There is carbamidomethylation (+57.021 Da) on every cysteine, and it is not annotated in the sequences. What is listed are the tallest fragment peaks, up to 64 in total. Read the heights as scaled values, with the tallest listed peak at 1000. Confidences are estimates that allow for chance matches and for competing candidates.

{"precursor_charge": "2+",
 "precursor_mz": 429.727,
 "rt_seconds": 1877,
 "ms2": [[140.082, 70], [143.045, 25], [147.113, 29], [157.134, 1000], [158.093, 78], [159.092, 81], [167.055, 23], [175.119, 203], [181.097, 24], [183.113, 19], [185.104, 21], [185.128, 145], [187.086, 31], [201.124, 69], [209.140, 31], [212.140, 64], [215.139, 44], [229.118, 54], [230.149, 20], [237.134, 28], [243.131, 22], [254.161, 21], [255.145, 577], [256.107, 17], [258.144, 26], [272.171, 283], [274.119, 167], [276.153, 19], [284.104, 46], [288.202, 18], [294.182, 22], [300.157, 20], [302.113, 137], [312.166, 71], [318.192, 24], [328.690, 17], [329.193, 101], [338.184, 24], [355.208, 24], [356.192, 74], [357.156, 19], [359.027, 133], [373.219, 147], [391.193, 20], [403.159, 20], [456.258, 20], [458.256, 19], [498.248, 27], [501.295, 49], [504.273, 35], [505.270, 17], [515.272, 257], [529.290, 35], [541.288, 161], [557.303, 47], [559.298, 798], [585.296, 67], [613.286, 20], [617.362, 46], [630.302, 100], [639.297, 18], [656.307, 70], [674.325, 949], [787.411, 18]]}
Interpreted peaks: y1 +R (175.119), y2 +P (272.171), y3 +T (373.219), y4 +W (559.298), y5 +D (674.325), y6 +I (787.411), b2 +AI (185.128), b3 +D (300.157), y1-NH3 (158.093), y2-H2O (254.161), y2-NH3 (255.145), y3-H2O (355.208), y3-NH3 (356.192), y4-H2O (541.288), a2 (157.134), ID-CO internal (201.124), ID internal (229.118), DW-CO internal (274.119), DW internal (302.113), DWT internal (403.159), immonium W (159.092)
Call: AIDWTPR
Chance of being right: 99%
Modifications: none; Formula: C39H59N11O11; Monoisotopic mass: 857.4396 Da; Intensity explained: 73%; Bonds covered: 6 of 6; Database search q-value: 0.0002; Protein: Ketol-acid reductoisomerase, mitochondrial (MMYC01_202957, A0A175WE38); Organism: Madurella mycetomatis; Measured neutral mass: 857.439 Da

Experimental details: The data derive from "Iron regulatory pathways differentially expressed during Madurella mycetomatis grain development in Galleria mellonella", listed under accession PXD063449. Sample from Madurella mycetomatis. Sample conditions: strain: MM55; material: mycelia; treatment: iron limitation; time: 7 days; medium: iron-deplete yeast nitrogen base with glucose and glutamine, pH 6.5; extract: SDS lysate, FASP tryptic digest. Cleavage enzyme: trypsin. Spectra were acquired by HCD fragmentation; the instrument was Q Exactive.